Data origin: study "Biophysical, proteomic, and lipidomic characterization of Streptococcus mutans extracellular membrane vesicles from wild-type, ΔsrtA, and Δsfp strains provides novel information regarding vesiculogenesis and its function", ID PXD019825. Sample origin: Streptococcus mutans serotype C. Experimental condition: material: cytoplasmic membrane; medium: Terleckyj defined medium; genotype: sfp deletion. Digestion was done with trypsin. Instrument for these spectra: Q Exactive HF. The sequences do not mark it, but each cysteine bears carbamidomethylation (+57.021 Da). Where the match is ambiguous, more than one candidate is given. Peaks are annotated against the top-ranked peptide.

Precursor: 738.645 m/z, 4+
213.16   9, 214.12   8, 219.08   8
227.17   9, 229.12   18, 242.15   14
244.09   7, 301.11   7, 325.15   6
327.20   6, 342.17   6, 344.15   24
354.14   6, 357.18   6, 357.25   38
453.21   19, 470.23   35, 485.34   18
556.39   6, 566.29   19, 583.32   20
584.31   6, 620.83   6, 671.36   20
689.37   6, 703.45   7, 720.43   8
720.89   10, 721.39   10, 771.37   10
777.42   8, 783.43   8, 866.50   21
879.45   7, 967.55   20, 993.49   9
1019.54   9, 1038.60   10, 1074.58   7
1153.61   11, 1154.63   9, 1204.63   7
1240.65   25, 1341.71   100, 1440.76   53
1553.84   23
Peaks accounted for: 213.16 [internal VI]; 214.12 [internal NV]; 219.08 [internal SM]; 227.17 [internal II]; 244.09 [internal AGD]; 301.11 [internal AGDG]; 327.20 [internal NVI]; 342.17 [internal QNV]; 354.14 [b4-NH3]; 357.25 [y3]; 453.21 [b5-NH3]; 470.23 [b5]; 485.34 [y4]; 556.39 [y5]; 566.29 [b6-NH3]; 583.32 [b6]; 620.83 [y11++]; 671.36 [y12++]; 703.45 [y6]; 720.89 [y13++]; 721.39 [y13++ isotope]; 777.42 [y14++]; 783.43 [b8]; 866.50 [y7]; 967.55 [y8]; 1019.54 [y20++]; 1038.60 [y9]; 1153.61 [y10]; 1240.65 [y11]; 1341.71 [y12]; 1440.76 [y13]; 1553.84 [y14]
ID: GAQNVIISMAGDGALLVTSDATYFAKPIK
Confidence: secure
Also possible: nothing close
Modifications: none
Calculated mass: 2950.5474 Da
Explained intensity: 80%
Precursor neutral mass: 2950.551 Da
Residues whose order the peaks leave open: G1-V5, I7-S8, A10-L15, P27-K29